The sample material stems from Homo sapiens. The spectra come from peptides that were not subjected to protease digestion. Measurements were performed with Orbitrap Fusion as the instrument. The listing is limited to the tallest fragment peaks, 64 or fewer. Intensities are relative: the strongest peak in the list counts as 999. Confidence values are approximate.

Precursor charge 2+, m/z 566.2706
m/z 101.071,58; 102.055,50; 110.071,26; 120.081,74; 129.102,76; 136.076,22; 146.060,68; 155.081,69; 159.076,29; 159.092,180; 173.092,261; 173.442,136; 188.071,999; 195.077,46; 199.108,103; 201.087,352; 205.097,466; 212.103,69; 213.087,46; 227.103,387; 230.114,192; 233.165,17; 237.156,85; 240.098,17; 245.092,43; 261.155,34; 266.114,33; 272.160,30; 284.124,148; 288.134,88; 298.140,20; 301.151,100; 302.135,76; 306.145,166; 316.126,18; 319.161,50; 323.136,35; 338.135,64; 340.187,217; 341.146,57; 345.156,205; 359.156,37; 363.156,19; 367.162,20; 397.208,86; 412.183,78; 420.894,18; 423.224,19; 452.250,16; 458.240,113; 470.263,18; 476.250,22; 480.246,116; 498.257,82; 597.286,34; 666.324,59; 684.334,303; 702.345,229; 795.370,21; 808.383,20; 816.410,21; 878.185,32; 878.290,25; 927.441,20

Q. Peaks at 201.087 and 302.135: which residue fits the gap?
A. Gap: 101.048 | Match: threonine (T) | Residue mass: 101.048

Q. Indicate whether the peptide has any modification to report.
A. No, none to report.

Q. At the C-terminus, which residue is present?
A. Tryptophan, written W.

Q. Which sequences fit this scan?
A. AETQPELGTW, probability 0.99

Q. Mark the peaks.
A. 101.071 -> imm Q | 102.055 -> imm E | 159.076 -> internal GT | 159.092 -> imm W | 173.092 -> a2 | 199.108 -> internal PE-CO | 201.087 -> b2 | 205.097 -> y1 | 212.103 -> internal TQ-H2O | 227.103 -> internal PE | 230.114 -> internal TQ | 272.160 -> internal LGT | 284.124 -> b3-H2O | 288.134 -> y2-H2O | 302.135 -> b3 | 306.145 -> y2 | 340.187 -> internal PEL | 341.146 -> internal ETQ-H2O | 345.156 -> y3-H2O | 359.156 -> internal ETQ | 397.208 -> internal PELG | 412.183 -> b4-H2O | 458.240 -> y4-H2O | 476.250 -> y4 | 498.257 -> internal PELGT | 684.334 -> y6-H2O | 702.345 -> y6 | 808.383 -> b8-H2O | 927.441 -> b9

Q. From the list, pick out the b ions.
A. b2, b3 and b9.

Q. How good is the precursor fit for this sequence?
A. Taking 566.2695 as the calculated m/z, the error equals +2.0 ppm.

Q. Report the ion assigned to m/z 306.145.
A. The identity of the m/z 306.145 peak is y2: the last 2 residues (TW), charge 1+.

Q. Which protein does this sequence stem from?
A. Syntaxin-18 (STX18, Q9P2W9), residues 209 to 218.